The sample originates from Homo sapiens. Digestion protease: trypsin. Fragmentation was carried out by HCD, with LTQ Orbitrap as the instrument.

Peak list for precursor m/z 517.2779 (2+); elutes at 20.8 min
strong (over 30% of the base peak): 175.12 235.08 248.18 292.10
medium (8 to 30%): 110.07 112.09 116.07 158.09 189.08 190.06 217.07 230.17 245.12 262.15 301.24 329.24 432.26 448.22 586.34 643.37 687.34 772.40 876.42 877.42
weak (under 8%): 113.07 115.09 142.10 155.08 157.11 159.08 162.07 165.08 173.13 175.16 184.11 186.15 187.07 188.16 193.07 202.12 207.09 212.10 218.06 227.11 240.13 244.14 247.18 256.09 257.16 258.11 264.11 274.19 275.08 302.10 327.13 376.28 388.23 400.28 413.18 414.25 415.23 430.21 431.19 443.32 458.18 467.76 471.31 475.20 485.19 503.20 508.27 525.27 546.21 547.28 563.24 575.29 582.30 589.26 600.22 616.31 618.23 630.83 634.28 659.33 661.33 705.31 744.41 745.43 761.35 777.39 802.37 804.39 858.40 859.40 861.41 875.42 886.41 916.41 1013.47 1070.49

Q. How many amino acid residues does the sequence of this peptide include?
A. A total of 8 residues.

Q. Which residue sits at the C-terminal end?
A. Arginine, written R.

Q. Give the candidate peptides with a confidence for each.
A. [+229.1629]-VAADGESR 0.99

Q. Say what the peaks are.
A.
175.12	y_1
230.17	cleaved tag
262.15	y_2
448.22	y_4
158.09	y_1-NH3
586.34	b_4
329.24	b_1
245.12	y_2-NH3
301.24	a_1
643.37	b_5
772.40	b_6
112.09	imm R-NH3
400.28	b_2
705.31	y_7
744.41	a_6
471.31	b_3
634.28	y_6
431.19	y_4-NH3
302.10	DGE internal
157.11	y_1-H2O
430.21	y_4-H2O
563.24	y_5
508.27	precursor-H2O²⁺
546.21	y_5-NH3
244.14	y_2-H2O
258.11	AAD internal
443.32	a_3

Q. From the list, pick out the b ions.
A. b1, b2, b3, b4, b5 and b6.